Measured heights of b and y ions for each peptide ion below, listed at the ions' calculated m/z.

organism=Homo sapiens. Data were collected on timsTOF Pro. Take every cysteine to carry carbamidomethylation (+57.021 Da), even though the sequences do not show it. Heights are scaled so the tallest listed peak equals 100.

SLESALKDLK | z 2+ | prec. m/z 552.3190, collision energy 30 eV
201.123:75[b2]  260.197:46[y2]  330.166:27[b3]
375.224:78[y3]  417.198:36[b4]  488.235:19[b5]
503.319:23[y4]  601.319:22[b6]  616.403:41[y5]
687.440:40[y6]  729.414:17[b7]  774.472:100[y7]
844.441:60[b8]  903.515:75[y8]  957.525:17[b9]
1016.599:7[y9]

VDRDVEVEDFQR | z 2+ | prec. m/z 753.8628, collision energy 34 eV
371.204:30[b3]  450.246:12[y3]  565.273:54[y4]
714.342:66[b6]  813.410:10[b7]  1021.495:100[y8]
1057.480:33[b9]  1136.522:27[y9]  1332.607:53[b11]

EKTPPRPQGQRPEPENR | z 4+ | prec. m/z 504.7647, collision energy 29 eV
355.203:34[b6++]  371.180:40[y6++]  515.257:57[y4]
553.298:51[b5]  654.326:100[y11++]  741.353:10[y6]

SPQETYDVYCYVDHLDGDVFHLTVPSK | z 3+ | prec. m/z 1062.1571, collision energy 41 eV
234.145:94[y2]  331.198:100[y3]  442.193:48[b4]
531.314:46[y5]  543.241:34[b5]  644.398:25[y6]
706.304:29[b6]  781.457:72[y7]  821.331:39[b7]
920.400:29[b8]  971.489:46[y17++]  993.415:60[b16++]
1051.504:28[y18++]  1079.439:27[b18++]  1133.036:92[y19++]
1199.642:20[y11]  1240.084:41[y21++]  1314.669:20[y12]
1372.139:26[y23++]  1427.637:22[b24++]  1436.660:22[y24++]

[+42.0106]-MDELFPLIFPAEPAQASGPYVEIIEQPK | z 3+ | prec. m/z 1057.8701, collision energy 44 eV
418.128:54[b3]  501.267:63[y4]  531.212:100[b4]
678.280:50[b5]  727.435:19[y6]  1012.520:36[y19++]
1086.055:57[y20++]  1118.609:19[y9]  1142.597:33[y21++]
1215.662:17[y10]  1247.665:28[y23++]  1272.683:19[y11]
1321.199:38[y24++]  1359.715:9[y12]  1430.753:29[y13]
1442.263:20[y26++]

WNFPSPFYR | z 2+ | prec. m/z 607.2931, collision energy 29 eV
301.130:100[b2]  338.182:22[y2]  448.198:86[b3]
485.251:58[y3]  582.303:76[y4]  669.336:40[y5]
766.388:74[y6]  913.457:80[y7]  1027.500:46[y8]

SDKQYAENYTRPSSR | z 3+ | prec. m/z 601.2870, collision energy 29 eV
331.161:45[b3]  446.236:30[y4]  459.220:12[b4]
490.749:36[y8++]  555.270:24[y9++]  590.789:48[y10++]
602.337:7[y5]  622.283:31[b5]  672.321:100[y11++]
727.339:9[b12++]  736.350:60[y12++]  800.397:41[y13++]
822.363:27[b7]  1180.571:21[y10]

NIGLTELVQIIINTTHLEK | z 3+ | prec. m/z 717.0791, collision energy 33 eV
228.134:30[b2]  276.155:66[y2]  285.156:35[b3]
389.239:8[y3]  398.240:59[b4]  478.264:9[y8++]
526.298:20[y4]  534.806:20[y9++]  627.346:28[y5]
628.330:23[b6]  655.377:44[y11++]  728.394:30[y6]
741.414:22[b7]  825.975:55[y14++]  840.483:7[b8]
842.437:33[y7]  876.499:25[y15++]  933.041:47[y16++]
955.521:64[y8]  961.552:47[y17++]  968.541:7[b9]
1068.605:43[y9]  1181.689:41[y10]  1309.747:100[y11]
1408.816:9[y12]

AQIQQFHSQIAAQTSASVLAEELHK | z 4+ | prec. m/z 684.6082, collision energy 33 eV
284.172:7[y2]  313.187:43[b3]  363.693:34[y6++]
397.256:23[y3]  420.235:56[y7++]  441.246:14[b4]
469.769:42[y8++]  470.735:23[b8++]  513.285:87[y9++]
526.298:45[y4]  534.765:43[b9++]  548.803:45[y10++]
569.304:9[b5]  591.307:40[b10++]  592.320:16[y11++]
626.825:61[b11++]  642.843:46[y12++]  655.341:16[y5]
662.344:41[b12++]  716.373:14[b6]  726.373:100[b13++]
726.378:33[y6]  742.391:35[y14++]  834.452:44[y16++]
839.462:46[y7]  853.432:28[b7]  938.531:34[y8]
940.464:36[b8]  1025.563:28[y9]  1068.522:39[b9]
1096.600:25[y10]  1105.564:7[b21++]  1148.090:49[y21++]
1181.606:7[b10]  1183.632:36[y11]  1252.643:8[b11]
1284.679:38[y12]  1323.680:7[b12]  1412.738:43[y13]

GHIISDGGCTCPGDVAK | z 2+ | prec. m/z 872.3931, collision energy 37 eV
195.088:64[b2]  308.172:100[b3]  317.218:54[y3]
421.256:35[b4]  508.288:44[b5]  586.320:54[y6]
623.315:33[b6]  746.350:12[y7]  847.398:56[y8]
1236.498:67[y12]  1323.530:52[y13]  1427.568:26[b14]
1436.615:12[y14]  1549.698:12[y15]